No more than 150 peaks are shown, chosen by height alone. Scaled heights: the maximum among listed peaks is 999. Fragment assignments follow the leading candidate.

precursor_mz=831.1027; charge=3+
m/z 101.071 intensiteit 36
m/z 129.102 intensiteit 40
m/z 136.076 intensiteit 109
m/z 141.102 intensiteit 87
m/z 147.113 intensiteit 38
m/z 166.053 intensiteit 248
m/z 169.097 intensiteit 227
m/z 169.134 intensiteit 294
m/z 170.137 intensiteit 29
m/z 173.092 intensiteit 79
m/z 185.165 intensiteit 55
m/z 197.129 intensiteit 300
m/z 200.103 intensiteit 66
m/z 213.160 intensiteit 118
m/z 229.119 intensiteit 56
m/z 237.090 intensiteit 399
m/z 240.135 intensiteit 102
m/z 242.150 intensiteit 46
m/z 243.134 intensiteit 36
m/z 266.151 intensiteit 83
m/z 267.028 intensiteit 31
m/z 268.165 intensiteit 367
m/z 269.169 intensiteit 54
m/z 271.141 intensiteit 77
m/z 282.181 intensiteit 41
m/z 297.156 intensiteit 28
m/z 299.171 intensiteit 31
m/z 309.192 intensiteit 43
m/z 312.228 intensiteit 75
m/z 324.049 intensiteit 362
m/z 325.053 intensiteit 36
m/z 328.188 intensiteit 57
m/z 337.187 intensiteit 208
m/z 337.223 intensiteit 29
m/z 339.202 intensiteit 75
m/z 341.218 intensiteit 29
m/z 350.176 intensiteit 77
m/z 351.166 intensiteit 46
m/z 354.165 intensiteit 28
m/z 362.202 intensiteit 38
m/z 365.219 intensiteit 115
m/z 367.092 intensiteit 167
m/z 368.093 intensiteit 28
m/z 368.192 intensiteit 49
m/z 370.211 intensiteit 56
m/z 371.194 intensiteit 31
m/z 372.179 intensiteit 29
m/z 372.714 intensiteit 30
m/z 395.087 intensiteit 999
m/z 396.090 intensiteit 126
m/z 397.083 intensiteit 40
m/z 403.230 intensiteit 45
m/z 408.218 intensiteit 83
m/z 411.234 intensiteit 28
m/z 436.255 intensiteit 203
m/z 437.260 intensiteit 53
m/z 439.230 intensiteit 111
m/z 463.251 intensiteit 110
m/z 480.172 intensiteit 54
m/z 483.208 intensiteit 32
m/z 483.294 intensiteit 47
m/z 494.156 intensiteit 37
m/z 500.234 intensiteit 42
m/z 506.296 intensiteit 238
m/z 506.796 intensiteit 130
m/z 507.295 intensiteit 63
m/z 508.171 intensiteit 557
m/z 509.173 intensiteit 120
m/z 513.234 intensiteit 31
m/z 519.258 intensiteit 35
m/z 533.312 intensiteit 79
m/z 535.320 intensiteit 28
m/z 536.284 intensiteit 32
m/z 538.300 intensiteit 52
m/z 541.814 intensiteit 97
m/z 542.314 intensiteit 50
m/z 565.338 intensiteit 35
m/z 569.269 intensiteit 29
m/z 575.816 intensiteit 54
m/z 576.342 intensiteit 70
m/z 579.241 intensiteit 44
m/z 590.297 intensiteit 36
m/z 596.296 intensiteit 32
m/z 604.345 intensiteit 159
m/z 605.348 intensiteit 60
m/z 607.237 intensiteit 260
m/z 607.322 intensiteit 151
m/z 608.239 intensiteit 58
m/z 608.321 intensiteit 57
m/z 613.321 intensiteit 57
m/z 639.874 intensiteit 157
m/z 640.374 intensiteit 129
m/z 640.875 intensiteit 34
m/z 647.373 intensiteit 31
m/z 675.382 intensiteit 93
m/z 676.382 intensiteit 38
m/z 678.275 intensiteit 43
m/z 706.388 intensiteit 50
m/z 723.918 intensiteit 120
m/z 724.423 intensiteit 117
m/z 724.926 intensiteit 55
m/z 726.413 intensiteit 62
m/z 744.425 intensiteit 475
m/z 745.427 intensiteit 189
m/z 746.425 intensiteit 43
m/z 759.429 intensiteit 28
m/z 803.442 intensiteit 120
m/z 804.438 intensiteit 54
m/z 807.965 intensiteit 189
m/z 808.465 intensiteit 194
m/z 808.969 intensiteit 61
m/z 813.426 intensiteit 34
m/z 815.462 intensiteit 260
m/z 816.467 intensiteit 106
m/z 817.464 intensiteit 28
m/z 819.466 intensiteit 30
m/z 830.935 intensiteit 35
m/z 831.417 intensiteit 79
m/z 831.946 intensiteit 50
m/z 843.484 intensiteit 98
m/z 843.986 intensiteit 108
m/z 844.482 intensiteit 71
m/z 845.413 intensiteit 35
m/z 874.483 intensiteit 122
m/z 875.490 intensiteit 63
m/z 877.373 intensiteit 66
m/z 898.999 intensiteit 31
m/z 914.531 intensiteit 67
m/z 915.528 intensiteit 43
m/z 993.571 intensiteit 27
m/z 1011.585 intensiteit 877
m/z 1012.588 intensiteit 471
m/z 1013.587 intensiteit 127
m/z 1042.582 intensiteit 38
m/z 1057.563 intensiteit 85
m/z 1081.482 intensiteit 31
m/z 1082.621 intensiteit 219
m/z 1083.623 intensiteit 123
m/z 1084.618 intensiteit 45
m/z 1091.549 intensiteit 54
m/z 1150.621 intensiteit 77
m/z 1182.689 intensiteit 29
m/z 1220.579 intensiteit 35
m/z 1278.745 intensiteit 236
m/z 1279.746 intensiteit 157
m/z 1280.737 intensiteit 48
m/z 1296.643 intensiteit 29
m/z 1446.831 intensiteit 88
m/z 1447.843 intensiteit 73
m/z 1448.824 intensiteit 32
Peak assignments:
147.113 → y1
362.202 → y3
463.251 → y4
647.373 → y6
744.425 → y7
372.714 → y7^2
815.462 → y8
914.531 → y9
1011.585 → y10
506.296 → y10^2
1082.621 → y11
541.814 → y11^2
1278.745 → y13
639.874 → y13^2
1446.831 → y15
723.918 → y15^2
807.965 → y17^2
843.484 → y18^2
267.028 → b2
324.049 → b3
395.087 → b4
508.171 → b5
607.237 → b6
678.275 → b7
877.373 → b9
129.102 → y1-H2O
173.092 → y3-NH3^2
726.413 → y7-H2O
993.571 → y10-H2O
898.999 → y19-NH3^2
367.092 → a4
579.241 → a6
141.102 → AP-CO internal
169.097 → AP internal
169.134 → PV-CO internal
185.165 → LV-CO internal
197.129 → PV internal
200.103 → AQ internal
213.160 → LV internal
240.135 → APA internal
242.150 → GAL internal
266.151 → PAP internal
268.165 → APV internal
271.141 → AQA internal
282.181 → PAI internal
297.156 → QAP internal
299.171 → VAQ internal
337.187 → APAP internal
339.202 → APVA internal
341.218 → GALV internal
365.219 → PAPV internal
368.192 → AQAP internal
370.211 → VAQA internal
436.255 → PAPVA internal
533.312 → PAPAPV internal
535.320 → PVAPVA internal
101.071 → Q immonium
170.137 → PV-CO internal M+1
269.169 → APV internal M+1
325.053 → b3 M+1
368.093 → a4 M+1
396.090 → b4 M+1
437.260 → PAPVA internal M+1
506.796 → y10^2 M+1
507.295 → y10^2 M+2
509.173 → b5 M+1
542.314 → y11^2 M+1
608.239 → b6 M+1
640.374 → y13^2 M+1
640.875 → y13^2 M+2
724.423 → y15^2 M+1
724.926 → y15^2 M+2
745.427 → y7 M+1
746.425 → y7 M+2
808.465 → y17^2 M+1
808.969 → y17^2 M+2
816.467 → y8 M+1
817.464 → y8 M+2
843.986 → y18^2 M+1
844.482 → y18^2 M+2
915.528 → y9 M+1
1012.588 → y10 M+1
1013.587 → y10 M+2
1083.623 → y11 M+1
1084.618 → y11 M+2
1279.746 → y13 M+1
1447.843 → y15 M+1
Leading candidate: C[+47.9847]DGALVAQAPAPAPVAPVAPAITSQK (confidence 85%)
Chemical formula: C108H179N29O36S
Calculated monoisotopic mass: 2490.2788 Da
Error: +3.0 ppm
Matched intensity: 75%
Measured neutral mass: 2490.286 Da
Order not fixed by the main ion series: C1-D2, P10-A11, P12-A13, P14-V15, A21-I22, S24-Q25

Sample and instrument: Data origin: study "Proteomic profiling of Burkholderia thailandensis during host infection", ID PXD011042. Species listed for the study: Homo sapiens and Burkholderia thailandensis. The study applies BONCAT labelling (azidonorleucine incorporated through an engineered methionyl-tRNA synthetase, then biotin click chemistry and streptavidin enrichment) to Burkholderia thailandensis. It profiles the bacterial proteome during infection of A549 human lung epithelial cells and compares it with bacterial monoculture in LB. Input lysates and enriched eluates were analysed, with three biological replicates per condition for the quantitative comparison. The sample: extract: total lysate (input); fraction: gel band 9. Peptides were generated by digestion with trypsin. Acquisition was done on Q Exactive.